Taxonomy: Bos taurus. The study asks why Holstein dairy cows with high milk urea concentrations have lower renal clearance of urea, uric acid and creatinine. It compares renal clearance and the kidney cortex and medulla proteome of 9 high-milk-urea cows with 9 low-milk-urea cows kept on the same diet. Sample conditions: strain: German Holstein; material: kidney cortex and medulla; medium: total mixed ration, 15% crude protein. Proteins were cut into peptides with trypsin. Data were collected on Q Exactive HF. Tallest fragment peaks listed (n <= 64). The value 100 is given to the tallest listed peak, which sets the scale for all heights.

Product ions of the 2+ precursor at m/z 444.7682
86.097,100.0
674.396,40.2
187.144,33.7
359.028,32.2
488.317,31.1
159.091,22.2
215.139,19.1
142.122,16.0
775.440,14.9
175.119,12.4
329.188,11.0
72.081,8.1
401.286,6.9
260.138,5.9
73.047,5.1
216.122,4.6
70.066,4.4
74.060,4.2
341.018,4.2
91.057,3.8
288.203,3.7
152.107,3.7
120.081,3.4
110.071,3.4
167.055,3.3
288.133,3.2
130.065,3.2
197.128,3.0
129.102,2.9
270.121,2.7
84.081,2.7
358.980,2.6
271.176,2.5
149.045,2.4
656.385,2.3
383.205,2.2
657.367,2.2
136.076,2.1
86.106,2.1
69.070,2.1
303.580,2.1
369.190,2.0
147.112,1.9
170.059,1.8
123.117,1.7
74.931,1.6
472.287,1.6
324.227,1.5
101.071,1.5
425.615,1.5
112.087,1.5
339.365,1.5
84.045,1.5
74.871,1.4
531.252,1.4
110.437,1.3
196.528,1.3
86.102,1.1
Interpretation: ITWSIIR
Reliability: confident, 99%
PTMs: none | Chemical formula: C42H69N11O10 | Theoretical neutral mass: 887.5229 Da | Precursor error: -1.2 ppm | Explained intensity: 70% | Backbone bonds with an ion: 6 of 6 | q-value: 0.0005 | Protein match: V-type proton ATPase catalytic subunit A (ATP6V1A, P31404) | Protein positions: 565-571 | Organism: Bos taurus | Residues the ladder does not order: none
Peak labels: y1 (175.12), y2 (288.20), y3 (401.29), y4 (488.32), y5 (674.40), y6 (775.44), b2 (215.14), y2-NH3 (271.18), y5-H2O (656.39), y5-NH3 (657.37), y5-NH3 2+ (329.19), b2-H2O (197.13), b3-H2O (383.21), a2 (187.14), internal-TW-CO (260.14), internal-TW-H2O (270.12), internal-TW (288.13), Imm-T (74.06), Imm-L/I (86.10), Imm-R-NH3 (112.09), Imm-W (159.09)